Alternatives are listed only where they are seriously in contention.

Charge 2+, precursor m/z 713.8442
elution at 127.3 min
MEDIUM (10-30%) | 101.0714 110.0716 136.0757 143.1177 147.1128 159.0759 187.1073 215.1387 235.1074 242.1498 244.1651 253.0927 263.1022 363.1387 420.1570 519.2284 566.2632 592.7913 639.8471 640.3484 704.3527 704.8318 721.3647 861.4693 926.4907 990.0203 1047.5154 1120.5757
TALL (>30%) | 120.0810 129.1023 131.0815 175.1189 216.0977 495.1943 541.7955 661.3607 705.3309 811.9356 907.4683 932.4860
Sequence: (cam)-ANHDPISDMLTR 0.25
Fragment ions: 175.1189: y1, 932.4860: y8, 1047.5154: y9, 592.7913: y10++, 495.1943: b4, 705.3309: b6, 363.1387: b3-NH3, 101.0714: a1, 704.8318: precursor-H2O++, 110.0716: immonium H

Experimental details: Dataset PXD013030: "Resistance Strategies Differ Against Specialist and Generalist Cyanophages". The sample: organism: Synechococcus; treatment: cyanophage infection. Enzyme: trypsin. Instrument: Q Exactive; fragmentation: HCD.